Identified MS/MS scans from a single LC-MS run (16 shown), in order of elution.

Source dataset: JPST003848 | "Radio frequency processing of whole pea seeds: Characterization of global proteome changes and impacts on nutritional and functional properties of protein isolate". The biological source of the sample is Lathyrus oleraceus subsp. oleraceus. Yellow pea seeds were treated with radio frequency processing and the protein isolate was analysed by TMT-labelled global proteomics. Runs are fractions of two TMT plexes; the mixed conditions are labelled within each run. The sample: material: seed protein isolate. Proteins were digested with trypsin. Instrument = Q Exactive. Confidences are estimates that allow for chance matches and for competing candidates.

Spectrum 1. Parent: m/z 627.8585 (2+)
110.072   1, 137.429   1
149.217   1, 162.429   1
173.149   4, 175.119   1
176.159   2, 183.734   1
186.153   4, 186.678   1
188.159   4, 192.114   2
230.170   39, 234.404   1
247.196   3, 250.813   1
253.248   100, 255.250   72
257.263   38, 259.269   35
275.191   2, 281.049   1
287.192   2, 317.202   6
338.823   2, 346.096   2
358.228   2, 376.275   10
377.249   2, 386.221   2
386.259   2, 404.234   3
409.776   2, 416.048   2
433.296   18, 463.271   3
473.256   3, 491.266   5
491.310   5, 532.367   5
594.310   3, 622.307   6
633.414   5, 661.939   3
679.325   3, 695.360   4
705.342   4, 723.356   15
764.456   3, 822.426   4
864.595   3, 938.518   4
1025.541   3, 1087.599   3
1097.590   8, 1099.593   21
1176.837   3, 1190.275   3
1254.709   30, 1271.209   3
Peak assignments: y1 +K[TMT6plex] at 376.275; y2 +G at 433.296; y3 +V at 532.367; y4 +T at 633.414; y5 +M at 764.456; y7 +SS at 938.518; b1 +[TMT6plex]-S at 317.202; b2 +S at 404.234; b3 +S at 491.266; b4 +M at 622.307; b5 +T at 723.356; b6 +V at 822.426; b2-18 at 386.221; b3-18 at 473.256; b5-18 at 705.342; a3 at 463.271; a4 at 594.310; a5 at 695.360; parent at 1254.709; whole tag at 230.170
Candidates:
#1 [TMT6plex]-SSSMTVGK[TMT6plex], probability 0.99
Share of listed intensity explained: 33%; Protein: GOLD domain-containing protein (KIW84_073491, A0A9D4ZZ32); Species: Pisum sativum

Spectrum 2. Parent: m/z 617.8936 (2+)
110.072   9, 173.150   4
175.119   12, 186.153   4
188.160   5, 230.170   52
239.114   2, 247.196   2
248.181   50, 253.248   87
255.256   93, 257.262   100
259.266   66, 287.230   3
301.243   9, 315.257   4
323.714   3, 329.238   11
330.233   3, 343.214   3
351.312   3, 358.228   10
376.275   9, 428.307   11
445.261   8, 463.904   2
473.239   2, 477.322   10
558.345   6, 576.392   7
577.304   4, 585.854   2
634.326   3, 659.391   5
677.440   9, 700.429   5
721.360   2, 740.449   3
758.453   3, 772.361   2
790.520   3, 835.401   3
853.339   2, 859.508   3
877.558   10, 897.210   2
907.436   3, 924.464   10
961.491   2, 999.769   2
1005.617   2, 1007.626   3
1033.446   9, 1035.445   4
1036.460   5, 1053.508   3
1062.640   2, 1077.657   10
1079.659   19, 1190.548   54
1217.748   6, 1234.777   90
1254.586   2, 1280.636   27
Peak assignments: y1 +K[TMT6plex] at 376.275; y2 +T at 477.322; y3 +V at 576.392; y4 +T at 677.440; y5 +L at 790.520; y6 +S at 877.558; b1 +[TMT6plex]-Q at 358.228; b2 +S at 445.261; b3 +L at 558.345; b4 +T at 659.391; b5 +V at 758.453; b6 +T at 859.508; b5-18 at 740.449; a1 at 330.233; parent at 1234.777; whole tag at 230.170
Candidates:
#1 [TMT6plex]-QSLTVTK[TMT6plex], probability 0.90
Share of listed intensity explained: 25%; Protein: Annexin (KIW84_070014, A0A9D4VGM5); Species: Pisum sativum

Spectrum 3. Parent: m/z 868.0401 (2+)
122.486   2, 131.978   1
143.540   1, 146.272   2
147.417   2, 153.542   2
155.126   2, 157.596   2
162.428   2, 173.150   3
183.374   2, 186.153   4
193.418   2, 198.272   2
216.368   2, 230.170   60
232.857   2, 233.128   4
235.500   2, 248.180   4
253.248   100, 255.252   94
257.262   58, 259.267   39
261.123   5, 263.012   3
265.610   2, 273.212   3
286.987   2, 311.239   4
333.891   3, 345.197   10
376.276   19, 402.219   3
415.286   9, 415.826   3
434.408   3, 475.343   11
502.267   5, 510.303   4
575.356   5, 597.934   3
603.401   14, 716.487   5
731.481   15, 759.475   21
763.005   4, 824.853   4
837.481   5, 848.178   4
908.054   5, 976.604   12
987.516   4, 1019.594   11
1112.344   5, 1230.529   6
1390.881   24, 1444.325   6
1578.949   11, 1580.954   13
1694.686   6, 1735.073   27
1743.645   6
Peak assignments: y1 +K[TMT6plex] at 376.276; y2 +V at 475.343; y3 +Q at 603.401; y4 +I at 716.487; y6 +PY at 976.604; y8 +GK[TMT6plex] at 1390.881; b1 +[TMT6plex]-D at 345.197; b2 +G at 402.219; b3 +K[TMT6plex] at 759.475; b5 +PY at 1019.594; b5^2 at 510.303; a3 at 731.481; parent at 1735.073; int. PYIQ at 502.267; whole tag at 230.170
Candidates:
#1 [TMT6plex]-DGK[TMT6plex]PYIQVK[TMT6plex], probability 0.99
Share of listed intensity explained: 35%; Protein: Luminal-binding protein 4 (KIW84_070671, A0A9D4ZUR5); Species: Pisum sativum

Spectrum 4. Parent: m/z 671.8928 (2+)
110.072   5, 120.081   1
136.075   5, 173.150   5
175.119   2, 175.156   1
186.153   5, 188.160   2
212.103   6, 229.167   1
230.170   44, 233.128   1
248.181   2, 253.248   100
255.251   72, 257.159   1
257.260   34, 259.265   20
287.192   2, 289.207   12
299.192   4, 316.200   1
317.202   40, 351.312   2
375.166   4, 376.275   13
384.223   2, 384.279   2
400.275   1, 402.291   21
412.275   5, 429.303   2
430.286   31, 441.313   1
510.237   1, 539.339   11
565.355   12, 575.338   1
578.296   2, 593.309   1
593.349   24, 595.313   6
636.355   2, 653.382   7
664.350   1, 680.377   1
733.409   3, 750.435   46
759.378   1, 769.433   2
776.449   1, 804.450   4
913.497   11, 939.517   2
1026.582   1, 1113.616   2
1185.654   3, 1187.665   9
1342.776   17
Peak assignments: y1 +K[TMT6plex] at 376.275; y2 +Y at 539.339; y3 +N at 653.382; y4 +P at 750.435; y5 +Y at 913.497; y6 +I at 1026.582; b1 +[TMT6plex]-S at 317.202; b2 +I at 430.286; b3 +Y at 593.349; b5 +PN at 804.450; y3-17 at 636.355; y4-17 at 733.409; b2-18 at 412.275; b3-18 at 575.338; a1 at 289.207; a2 at 402.291; a3 at 565.355; a5 at 776.449; parent at 1342.776; int. YPN at 375.166; immonium Y at 136.075; whole tag at 230.170
Candidates:
#1 [TMT6plex]-SIYPNYK[TMT6plex], probability 0.99
Share of listed intensity explained: 51%; Protein: NAD-dependent epimerase/dehydratase domain-containing protein (KIW84_076980, A0A9D4VZ76); Species: Pisum sativum

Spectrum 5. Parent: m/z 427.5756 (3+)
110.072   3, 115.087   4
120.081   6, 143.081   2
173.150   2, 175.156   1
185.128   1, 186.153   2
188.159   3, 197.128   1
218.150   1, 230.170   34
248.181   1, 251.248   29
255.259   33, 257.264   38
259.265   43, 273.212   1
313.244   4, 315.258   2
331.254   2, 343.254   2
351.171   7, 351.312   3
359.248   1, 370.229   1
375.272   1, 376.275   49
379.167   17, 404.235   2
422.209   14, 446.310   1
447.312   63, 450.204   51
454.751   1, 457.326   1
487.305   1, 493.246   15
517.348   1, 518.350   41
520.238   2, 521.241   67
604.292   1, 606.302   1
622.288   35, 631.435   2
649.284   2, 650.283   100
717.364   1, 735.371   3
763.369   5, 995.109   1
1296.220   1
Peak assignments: y1 +K[+229.1629] at 376.275; y2 +A at 447.312; y3 +A at 518.350; y4 +I at 631.435; b1 +[+229.1629]-C[+45.9877] at 379.167; b2 +A at 450.204; b3 +A at 521.241; b4 +E at 650.283; b5 +I at 763.369; y1-17 at 359.248; a1 at 351.171; a2 at 422.209; a3 at 493.246; a4 at 622.288; a5 at 735.371; int. AA-28 at 115.087; int. AA at 143.081; int. IA at 185.128; whole tag at 230.170
Candidates:
#1 [+229.1629]-C[+45.9877]AAEIAAK[+229.1629], probability 0.90

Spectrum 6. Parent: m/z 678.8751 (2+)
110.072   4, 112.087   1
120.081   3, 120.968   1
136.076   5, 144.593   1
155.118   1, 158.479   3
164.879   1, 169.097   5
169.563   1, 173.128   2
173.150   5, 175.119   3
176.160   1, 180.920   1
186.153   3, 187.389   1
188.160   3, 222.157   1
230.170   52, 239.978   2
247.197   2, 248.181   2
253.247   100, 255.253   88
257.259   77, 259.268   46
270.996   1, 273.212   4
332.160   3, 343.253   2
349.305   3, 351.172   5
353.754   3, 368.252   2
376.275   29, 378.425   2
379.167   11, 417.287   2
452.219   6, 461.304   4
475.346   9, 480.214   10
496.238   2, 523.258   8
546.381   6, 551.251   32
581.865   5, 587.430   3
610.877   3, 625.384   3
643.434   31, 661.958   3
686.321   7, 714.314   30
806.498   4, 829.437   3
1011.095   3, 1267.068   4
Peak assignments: y1 +K[+229.1629] at 376.275; y2 +V at 475.346; y3 +A at 546.381; y4 +P at 643.434; y5 +Y at 806.498; b1 +[+229.1629]-C[+45.9877] at 379.167; b2 +T at 480.214; b3 +A at 551.251; b4 +Y at 714.314; a1 at 351.172; a2 at 452.219; a3 at 523.258; a4 at 686.321; int. AYP at 332.160; immonium Y at 136.076; whole tag at 230.170
Candidates:
#1 [+229.1629]-C[+45.9877]TAYPAVK[+229.1629], probability 0.90
Protein: Protein DJ-1 D (KIW84_054138, A0A9D4WV12); Species: Pisum sativum

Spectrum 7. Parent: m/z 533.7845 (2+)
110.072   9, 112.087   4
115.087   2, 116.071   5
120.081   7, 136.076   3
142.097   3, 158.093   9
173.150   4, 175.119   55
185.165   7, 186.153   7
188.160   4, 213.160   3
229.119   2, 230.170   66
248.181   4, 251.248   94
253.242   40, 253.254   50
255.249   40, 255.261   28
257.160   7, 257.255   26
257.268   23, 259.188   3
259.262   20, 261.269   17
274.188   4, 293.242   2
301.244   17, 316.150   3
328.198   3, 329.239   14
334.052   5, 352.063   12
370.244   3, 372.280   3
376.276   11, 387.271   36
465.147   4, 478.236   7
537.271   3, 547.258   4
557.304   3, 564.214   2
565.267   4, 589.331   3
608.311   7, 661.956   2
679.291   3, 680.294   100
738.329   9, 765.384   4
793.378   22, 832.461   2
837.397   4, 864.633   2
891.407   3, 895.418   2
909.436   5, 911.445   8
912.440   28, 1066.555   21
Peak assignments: y1 +R at 175.119; y2 +V at 274.188; y3 +L at 387.271; y5 +SD at 589.331; y6 +C[+45.9877] at 738.329; b1 +[+229.1629]-V at 329.239; b2 +C[+45.9877] at 478.236; b3 +S at 565.267; b4 +D at 680.294; b5 +L at 793.378; y1-17 at 158.093; y2-17 at 257.160; y3-17 at 370.244; b3-18 at 547.258; a1 at 301.244; a3 at 537.271; a5 at 765.384; parent at 1066.555; int. SDL at 316.150; int. C[+45.9877]SD-18 at 334.052; int. C[+45.9877]SD at 352.063; int. C[+45.9877]SDL at 465.147; immonium R-17 at 112.087; whole tag at 230.170
Candidates:
#1 [+229.1629]-VC[+45.9877]SDLVR, probability 0.90
Protein: 40S ribosomal protein S20-2 (KIW84_074759, A0A9D5A0Y9); Species: Pisum sativum

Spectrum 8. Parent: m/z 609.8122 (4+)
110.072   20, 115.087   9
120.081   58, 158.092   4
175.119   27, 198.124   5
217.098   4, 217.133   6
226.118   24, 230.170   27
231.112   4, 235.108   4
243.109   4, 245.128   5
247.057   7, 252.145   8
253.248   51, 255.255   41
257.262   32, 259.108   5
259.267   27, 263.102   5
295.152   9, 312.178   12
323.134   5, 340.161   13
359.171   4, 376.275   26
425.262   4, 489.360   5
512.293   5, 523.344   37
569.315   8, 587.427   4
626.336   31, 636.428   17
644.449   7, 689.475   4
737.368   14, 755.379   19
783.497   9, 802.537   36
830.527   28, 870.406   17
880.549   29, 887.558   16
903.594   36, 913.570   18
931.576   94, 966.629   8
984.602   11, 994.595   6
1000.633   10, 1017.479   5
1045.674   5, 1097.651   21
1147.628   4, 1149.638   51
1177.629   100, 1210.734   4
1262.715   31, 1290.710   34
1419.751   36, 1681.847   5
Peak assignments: y1 +R at 175.119; y2 +H at 312.178; y3 +I at 425.262; y4 +S at 512.293; y5 +G at 569.315; y6 +G at 626.336; y7 +E at 755.379; y8 +D at 870.406; y9 +F at 1017.479; b1 +[+229.1629]-K[+229.1629] at 587.427; b2 +G at 644.449; b3 +W at 830.527; b4 +T at 931.576; b6 +PC[+45.9877] at 1177.629; b7 +L at 1290.710; b8 +E at 1419.751; b10 +FD at 1681.847; y1-17 at 158.092; y2-17 at 295.152; y7-18 at 737.368; b4-18 at 913.570; a3 at 802.537; a6 at 1149.638; a7 at 1262.715; int. FD-28 at 235.108; int. PC[+45.9877] at 247.057; int. FD at 263.102; immonium H at 110.072; immonium F at 120.081; whole tag at 230.170
Candidates:
#1 [+229.1629]-K[+229.1629]GWTPC[+45.9877]LEFDEGGSIHR, probability 0.90
Protein: Ribulose bisphosphate carboxylase small subunit (KIW84_040443, A0A9D4X7I8); Species: Pisum sativum

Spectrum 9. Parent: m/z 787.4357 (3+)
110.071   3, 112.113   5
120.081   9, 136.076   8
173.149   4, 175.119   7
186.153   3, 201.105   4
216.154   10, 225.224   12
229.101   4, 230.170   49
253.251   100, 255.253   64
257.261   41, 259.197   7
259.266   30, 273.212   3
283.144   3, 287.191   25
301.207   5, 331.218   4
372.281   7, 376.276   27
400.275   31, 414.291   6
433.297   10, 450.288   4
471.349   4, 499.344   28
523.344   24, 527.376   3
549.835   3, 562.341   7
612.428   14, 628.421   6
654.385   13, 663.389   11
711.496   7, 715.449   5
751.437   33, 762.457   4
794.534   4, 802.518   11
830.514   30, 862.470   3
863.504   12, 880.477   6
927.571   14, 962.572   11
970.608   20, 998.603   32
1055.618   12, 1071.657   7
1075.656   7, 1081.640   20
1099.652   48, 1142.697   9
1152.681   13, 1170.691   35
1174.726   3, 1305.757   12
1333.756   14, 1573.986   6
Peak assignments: y1 +K[TMT6plex] at 376.276; y2 +F at 523.344; y3 +M at 654.385; y4 +P at 751.437; y5 +E at 880.477; b3 +[TMT6plex]-EK[TMT6plex]N at 830.514; b4 +P at 927.571; b5 +A at 998.603; b6 +T at 1099.652; b7 +A at 1170.691; b8 +Y at 1333.756; y5-18 at 862.470; b6-18 at 1081.640; b7-18 at 1152.681; a1 at 331.218; a3 at 802.518; a5 at 970.608; a6 at 1071.657; a7 at 1142.697; a8 at 1305.757; immonium F at 120.081; immonium Y at 136.076; whole tag at 230.170
Candidates:
#1 [TMT6plex]-EK[TMT6plex]NPATAYFEPMFK[TMT6plex], probability 0.99
Share of listed intensity explained: 45%; Protein: Soyasapogenol B glucuronide galactosyltransferase (KIW84_034061, A0A9D4Y1Q5); Species: Pisum sativum

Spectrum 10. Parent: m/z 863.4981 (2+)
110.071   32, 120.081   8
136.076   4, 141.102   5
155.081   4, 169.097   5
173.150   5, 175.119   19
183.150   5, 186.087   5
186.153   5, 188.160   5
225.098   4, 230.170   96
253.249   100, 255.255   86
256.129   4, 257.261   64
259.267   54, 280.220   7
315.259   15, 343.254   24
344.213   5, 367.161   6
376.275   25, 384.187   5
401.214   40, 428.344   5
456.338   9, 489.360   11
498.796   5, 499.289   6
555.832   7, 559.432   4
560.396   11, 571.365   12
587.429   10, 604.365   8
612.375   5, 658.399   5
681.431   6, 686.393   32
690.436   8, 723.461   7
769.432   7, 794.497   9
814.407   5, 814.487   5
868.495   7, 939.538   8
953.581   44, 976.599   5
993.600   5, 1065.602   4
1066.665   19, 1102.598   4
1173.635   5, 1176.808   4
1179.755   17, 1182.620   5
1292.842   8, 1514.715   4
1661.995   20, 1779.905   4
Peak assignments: y1 +K[TMT6plex] at 376.275; y2 +L at 489.360; y3 +A at 560.396; y4 +Y at 723.461; y5 +A at 794.497; b1 +[TMT6plex]-L at 343.254; b2 +I at 456.338; b3 +D at 571.365; b4 +D at 686.393; y7-64 at 976.599; b5-64 at 769.432; b6-64 at 868.495; b7-64 at 939.538; b8-64 at 1102.598; b9-64 at 1173.635; a1 at 315.259; a2 at 428.344; a4 at 658.399; immonium Y at 136.076; whole tag at 230.170
Candidates:
#1 [TMT6plex]-LIDDM[Oxidation]VAYALK[TMT6plex], probability 0.99
Share of listed intensity explained: 31%

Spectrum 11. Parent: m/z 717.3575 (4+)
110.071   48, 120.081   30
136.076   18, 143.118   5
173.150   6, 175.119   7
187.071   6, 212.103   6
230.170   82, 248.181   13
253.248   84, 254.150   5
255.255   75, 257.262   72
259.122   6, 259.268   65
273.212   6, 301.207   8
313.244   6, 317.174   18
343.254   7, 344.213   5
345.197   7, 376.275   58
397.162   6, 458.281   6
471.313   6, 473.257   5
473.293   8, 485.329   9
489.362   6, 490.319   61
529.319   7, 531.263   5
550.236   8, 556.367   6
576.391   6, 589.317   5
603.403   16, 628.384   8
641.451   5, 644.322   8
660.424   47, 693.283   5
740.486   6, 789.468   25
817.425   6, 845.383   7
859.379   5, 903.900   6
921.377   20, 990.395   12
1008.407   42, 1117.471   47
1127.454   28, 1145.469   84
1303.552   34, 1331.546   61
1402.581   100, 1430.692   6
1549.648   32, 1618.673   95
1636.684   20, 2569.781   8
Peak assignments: y1 +K[+229.1629] at 376.275; y2 +N at 490.319; y3 +L at 603.403; y4 +G at 660.424; y5 +E at 789.468; b1 +[+229.1629]-D at 345.197; b2 +Q at 473.257; b4 +GN at 644.322; b6 +C[+45.9877]Q at 921.377; b7 +S at 1008.407; b8 +H at 1145.469; b9 +W at 1331.546; b10 +A at 1402.581; b11 +F at 1549.648; b12 +S at 1636.684; b14^2 +VA at 903.900; y2-17 at 473.293; b7-18 at 990.395; b8-18 at 1127.454; b10-17^2 at 693.283; b12-18 at 1618.673; b13-18^2 at 859.379; a8 at 1117.471; a9 at 1303.552; int. EG at 187.071; immonium H at 110.071; immonium F at 120.081; whole tag at 230.170
Candidates:
#1 [+229.1629]-DQGNC[+45.9877]QSHWAFSVAGTIEGLNK[+229.1629], probability 0.90
Protein: Uncharacterized protein (KIW84_071809, A0A9D4VK09); Species: Pisum sativum

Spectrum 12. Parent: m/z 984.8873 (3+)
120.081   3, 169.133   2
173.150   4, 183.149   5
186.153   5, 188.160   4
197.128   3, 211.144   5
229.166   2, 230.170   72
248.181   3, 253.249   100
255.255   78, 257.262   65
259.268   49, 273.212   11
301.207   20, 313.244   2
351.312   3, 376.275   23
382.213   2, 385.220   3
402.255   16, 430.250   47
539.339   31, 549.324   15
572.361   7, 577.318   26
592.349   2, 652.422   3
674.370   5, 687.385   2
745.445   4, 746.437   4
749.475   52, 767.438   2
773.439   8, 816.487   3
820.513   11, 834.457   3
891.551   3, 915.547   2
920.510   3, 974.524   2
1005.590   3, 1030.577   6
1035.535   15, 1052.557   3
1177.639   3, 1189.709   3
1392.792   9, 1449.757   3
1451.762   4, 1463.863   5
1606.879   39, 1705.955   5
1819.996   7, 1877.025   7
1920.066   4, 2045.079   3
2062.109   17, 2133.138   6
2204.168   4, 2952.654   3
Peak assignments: y1 +K[TMT6plex] at 376.275; y2 +Y at 539.339; y3 +I at 652.422; y4 +P at 749.475; y5 +A at 820.513; y6 +A at 891.551; y7 +N at 1005.590; b1 +[TMT6plex]-A at 301.207; b2 +E at 430.250; b3 +F at 577.318; b4 +P at 674.370; b5 +V at 773.439; b6 +F at 920.510; b7 +D at 1035.535; b8 +K[TMT6plex] at 1392.792; b9^2 +V at 746.437; b10 +D at 1606.879; b11 +V at 1705.955; b12 +N at 1819.996; b13 +G at 1877.025; b14^2 +A at 974.524; b15 +N at 2062.109; b16 +A at 2133.138; b17 +A at 2204.168; b15-17 at 2045.079; a1 at 273.212; a2 at 402.255; a3 at 549.324; a5 at 745.445; parent at 2952.654; int. PV-28 at 169.133; int. PI-28 at 183.149; int. PV at 197.128; int. PI at 211.144; int. DK[TMT6plex]V at 572.361; int. DK[TMT6plex]VD at 687.385; int. PVFDK[TMT6plex] at 816.487; int. PVFDK[TMT6plex]V at 915.547; immonium F at 120.081; whole tag at 230.170
Candidates:
#1 [TMT6plex]-AEFPVFDK[TMT6plex]VDVNGANAAPIYK[TMT6plex], probability 0.99
Share of listed intensity explained: 59%; Protein: Glutathione peroxidase (KIW84_070882, A0A9D4ZU59); Species: Pisum sativum

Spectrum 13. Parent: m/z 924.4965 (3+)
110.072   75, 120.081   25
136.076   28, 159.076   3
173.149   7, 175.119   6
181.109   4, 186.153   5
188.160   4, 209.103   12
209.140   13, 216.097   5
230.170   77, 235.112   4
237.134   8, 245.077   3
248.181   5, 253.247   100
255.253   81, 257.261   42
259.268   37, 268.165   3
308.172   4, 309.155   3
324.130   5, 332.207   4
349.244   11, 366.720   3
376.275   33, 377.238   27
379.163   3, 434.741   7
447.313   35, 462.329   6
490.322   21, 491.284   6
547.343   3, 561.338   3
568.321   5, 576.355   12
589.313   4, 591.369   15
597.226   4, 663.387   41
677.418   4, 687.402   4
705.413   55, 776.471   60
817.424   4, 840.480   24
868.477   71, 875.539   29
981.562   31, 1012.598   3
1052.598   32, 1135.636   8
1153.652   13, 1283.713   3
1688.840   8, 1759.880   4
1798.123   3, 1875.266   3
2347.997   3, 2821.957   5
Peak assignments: y1 +K[TMT6plex] at 376.275; y2 +A at 447.313; y3 +E at 576.355; y4 +S at 663.387; y5 +L at 776.471; y6 +V at 875.539; y7 +H at 1012.598; b1 +[TMT6plex]-F at 377.238; b2 +L at 490.322; b3 +T at 591.369; b4 +N at 705.413; b5 +Y at 868.477; b6 +L at 981.562; b7 +A at 1052.598; b8 +T at 1153.652; b13 at 1688.840; b14 +A at 1759.880; b4-18 at 687.402; b8-18 at 1135.636; a1 at 349.244; a2 at 462.329; a4 at 677.418; a5 at 840.480; int. AH-28 at 181.109; int. AH at 209.103; int. HV-28 at 209.140; int. TN at 216.097; int. HV at 237.134; int. ED at 245.077; int. AHV at 308.172; int. DAH at 324.130; int. TNY at 379.163; immonium H at 110.072; immonium F at 120.081; immonium Y at 136.076; whole tag at 230.170
Candidates:
#1 [TMT6plex]-FLTNYLATFSGEDAHVLSEAK[TMT6plex], probability 0.99
Share of listed intensity explained: 69%; Protein: Eukaryotic translation initiation factor 3 subunit M (KIW84_011694, A0A9D5BFP1); Species: Pisum sativum

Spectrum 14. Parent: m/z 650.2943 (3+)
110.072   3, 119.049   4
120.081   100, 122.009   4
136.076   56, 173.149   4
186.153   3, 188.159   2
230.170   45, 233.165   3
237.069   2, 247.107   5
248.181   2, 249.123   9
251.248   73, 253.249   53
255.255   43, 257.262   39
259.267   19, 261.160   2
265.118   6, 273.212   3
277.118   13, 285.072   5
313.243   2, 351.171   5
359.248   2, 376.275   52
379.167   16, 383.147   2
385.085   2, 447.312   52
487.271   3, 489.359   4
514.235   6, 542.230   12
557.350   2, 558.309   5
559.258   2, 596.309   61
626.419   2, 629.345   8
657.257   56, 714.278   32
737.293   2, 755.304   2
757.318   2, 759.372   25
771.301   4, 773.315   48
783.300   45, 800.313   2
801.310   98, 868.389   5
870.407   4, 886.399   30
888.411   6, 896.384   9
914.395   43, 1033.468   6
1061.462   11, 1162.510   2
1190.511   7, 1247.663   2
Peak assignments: y1 +K[+229.1629] at 376.275; y2 +A at 447.312; y3 +C[+45.9877] at 596.309; y4 +Y at 759.372; y5 +E at 888.411; b1 +[+229.1629]-C[+45.9877] at 379.167; b2 +Y at 542.230; b3 +D at 657.257; b4 +G at 714.278; b5 +S at 801.310; b6 +L at 914.395; b7 +F at 1061.462; b8 +E at 1190.511; y1-17 at 359.248; y5-18 at 870.407; b5-18 at 783.300; b6-18 at 896.384; a1 at 351.171; a2 at 514.235; a5 at 773.315; a6 at 886.399; a7 at 1033.468; a8 at 1162.510; int. LF-28 at 233.165; int. FE-28 at 249.123; int. LF at 261.160; int. FE at 277.118; immonium F at 120.081; immonium Y at 136.076; whole tag at 230.170
Candidates:
#1 [+229.1629]-C[+45.9877]YDGSLFEYC[+45.9877]AK[+229.1629], probability 0.90
Protein: Peroxygenase (KIW84_063752, A0A9D4W9R0); Species: Pisum sativum

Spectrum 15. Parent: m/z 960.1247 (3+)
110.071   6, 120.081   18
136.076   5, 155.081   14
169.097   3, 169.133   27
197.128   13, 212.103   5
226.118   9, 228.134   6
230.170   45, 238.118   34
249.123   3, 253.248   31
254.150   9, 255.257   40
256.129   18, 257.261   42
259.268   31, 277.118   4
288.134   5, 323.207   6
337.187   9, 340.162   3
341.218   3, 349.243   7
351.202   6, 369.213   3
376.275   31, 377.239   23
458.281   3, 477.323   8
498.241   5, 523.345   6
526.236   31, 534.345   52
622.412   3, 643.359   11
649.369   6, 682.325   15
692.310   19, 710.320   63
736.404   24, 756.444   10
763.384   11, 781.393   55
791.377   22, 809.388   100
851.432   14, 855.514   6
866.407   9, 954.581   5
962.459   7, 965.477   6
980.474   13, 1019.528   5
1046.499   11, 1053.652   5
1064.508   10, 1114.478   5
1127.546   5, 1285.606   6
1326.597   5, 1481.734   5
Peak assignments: y1 +K[+229.1629] at 376.275; y2 +T at 477.323; y3 +G at 534.345; y4 +D at 649.369; y5 +S at 736.404; y6 +D at 851.432; y7 +E at 980.474; y8 +F at 1127.546; y10 +GT at 1285.606; y12 +PV at 1481.734; b1 +[+229.1629]-F at 377.239; b2 +C[+45.9877] at 526.236; b4 +PS at 710.320; b5 +V at 809.388; b8 +PGT at 1064.508; b10 +LC[+45.9877] at 1326.597; y7-18 at 962.459; b4-18 at 692.310; b5-18 at 791.377; b8-18 at 1046.499; a1 at 349.243; a2 at 498.241; a4 at 682.325; a5 at 781.393; int. PG at 155.081; int. AP at 169.097; int. VP-28 at 169.133; int. VP at 197.128; int. PGT-18 at 238.118; int. TF at 249.123; int. VPG at 254.150; int. PGT at 256.129; int. FE at 277.118; int. PGTL at 369.213; immonium F at 120.081; whole tag at 230.170
Candidates:
#1 [+229.1629]-FC[+45.9877]PSVPGTLC[+45.9877]APVGTFEDSDGTK[+229.1629], probability 0.90
Protein: Uncharacterized protein (KIW84_051073, A0A9D5ADD6); Species: Pisum sativum

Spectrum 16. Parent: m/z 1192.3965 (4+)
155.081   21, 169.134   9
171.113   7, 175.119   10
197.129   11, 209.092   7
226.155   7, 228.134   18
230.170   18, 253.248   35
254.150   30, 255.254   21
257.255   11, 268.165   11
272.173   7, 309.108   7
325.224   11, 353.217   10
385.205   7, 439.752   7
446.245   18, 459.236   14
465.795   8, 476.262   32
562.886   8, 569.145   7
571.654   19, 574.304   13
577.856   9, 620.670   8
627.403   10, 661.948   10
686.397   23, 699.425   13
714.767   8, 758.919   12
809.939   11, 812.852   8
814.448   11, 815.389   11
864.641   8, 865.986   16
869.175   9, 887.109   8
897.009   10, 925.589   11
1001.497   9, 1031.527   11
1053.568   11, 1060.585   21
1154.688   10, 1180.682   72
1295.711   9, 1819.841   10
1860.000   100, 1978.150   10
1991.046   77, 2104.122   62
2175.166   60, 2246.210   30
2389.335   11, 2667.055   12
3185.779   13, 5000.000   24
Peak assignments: y1 +R at 175.119; y4 +PFG at 476.262; y6 +PI at 686.397; y11 at 1180.682; y12 +D at 1295.711; b2 +[TMT6plex]-TD at 446.245; b3 +Q at 574.304; b9^2 at 758.919; b11^2 +TL at 865.986; b12 +E at 1860.000; b13 +M at 1991.046; b14 +L at 2104.122; b15 +A at 2175.166; b16 +A at 2246.210; y4-17 at 459.236; int. PG at 155.081; int. PV-28 at 169.134; int. LG at 171.113; int. PV at 197.129; int. VQ at 228.134; int. PGV at 254.150; int. IPG at 268.165; int. PGVV at 353.217; whole tag at 230.170
Candidates:
#1 [TMT6plex]-TDQIEVDK[TMT6plex]ETLEMLAALGM[Oxidation]SEIPGVVQVDPVAVQPIPFGR, probability 0.90
Share of listed intensity explained: 60%